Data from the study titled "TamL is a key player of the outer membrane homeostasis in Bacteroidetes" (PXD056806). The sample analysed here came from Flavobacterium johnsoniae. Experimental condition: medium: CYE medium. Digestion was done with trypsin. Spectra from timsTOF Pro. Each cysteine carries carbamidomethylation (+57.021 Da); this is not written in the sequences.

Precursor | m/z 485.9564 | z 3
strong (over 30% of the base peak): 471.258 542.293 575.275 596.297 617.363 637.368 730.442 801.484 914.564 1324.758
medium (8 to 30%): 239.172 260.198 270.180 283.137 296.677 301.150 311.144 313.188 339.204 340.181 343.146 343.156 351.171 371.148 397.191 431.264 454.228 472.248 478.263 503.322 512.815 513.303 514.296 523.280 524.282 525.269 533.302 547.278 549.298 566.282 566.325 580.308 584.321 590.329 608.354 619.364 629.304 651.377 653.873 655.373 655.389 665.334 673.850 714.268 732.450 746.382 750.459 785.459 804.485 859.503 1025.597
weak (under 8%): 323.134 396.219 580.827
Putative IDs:
1. IQATQLALNDKLK, 99%
Modifications: none | Formula: C64H114N18O20 | Calculated monoisotopic mass: 1454.8457 Da | Precursor error: +1.2 ppm | Intensity explained: 49% | Bond coverage: 7 of 12 | Protein match: Iron complex outermembrane recepter protein (SAMN05444388_101738, A0A1M5H7Y5) | Residues: 439-451 | Organism: Flavobacterium johnsoniae
Fragment ions:
  260.198 y2
  503.322 y4
  617.363 y5
  730.442 y6
  801.484 y7
  914.564 y8
  313.188 b3
  542.293 b5
  655.373 b6
  1025.597 y9-NH3
  512.815 y9-H2O 2+
  513.303 y9-NH3 2+
  1324.758 y12-H2O
  396.219 b4-H2O
  524.282 b5-H2O
  525.269 b5-NH3
  637.368 b6-H2O
  590.329 b11-NH3 2+
  514.296 a5
  301.150 int(QAT)
  471.258 int(LNDK)